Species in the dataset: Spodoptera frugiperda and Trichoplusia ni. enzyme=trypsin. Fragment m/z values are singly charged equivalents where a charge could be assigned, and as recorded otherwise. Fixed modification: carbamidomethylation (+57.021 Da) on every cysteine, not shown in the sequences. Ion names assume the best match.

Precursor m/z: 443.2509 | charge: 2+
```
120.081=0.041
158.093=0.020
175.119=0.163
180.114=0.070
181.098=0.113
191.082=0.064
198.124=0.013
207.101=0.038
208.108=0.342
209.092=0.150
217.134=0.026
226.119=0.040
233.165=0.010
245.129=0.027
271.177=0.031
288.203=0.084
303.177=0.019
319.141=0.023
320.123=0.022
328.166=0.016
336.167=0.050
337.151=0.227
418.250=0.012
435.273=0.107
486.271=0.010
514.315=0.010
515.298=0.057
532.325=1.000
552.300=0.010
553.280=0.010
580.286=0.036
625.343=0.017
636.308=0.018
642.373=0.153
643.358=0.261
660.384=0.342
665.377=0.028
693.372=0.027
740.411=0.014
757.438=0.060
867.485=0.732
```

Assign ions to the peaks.
imm(F) 120.081 | y1-NH3 158.093 | y1 175.119 | a2 198.124 | b2-H2O 208.108 | b2-NH3 209.092 | PF-CO internal 217.134 | b2 226.119 | PF internal 245.129 | y2-NH3 271.177 | y2 288.203 | b3-H2O 336.167 | b3-NH3 337.151 | y3-NH3 418.250 | y3 435.273 | QPFL internal 486.271 | y4-H2O 514.315 | y4-NH3 515.298 | y4 532.325 | b5-H2O 580.286 | y5-NH3 643.358 | y5 660.384 | b6-H2O 693.372 | y6-NH3 740.411 | y6 757.438

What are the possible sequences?
QPQPFLR
Match probability: 99%
Other possibilities: -

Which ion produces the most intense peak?
m/z 532.325 is y4: the last 4 residues (PFLR), charge 1+.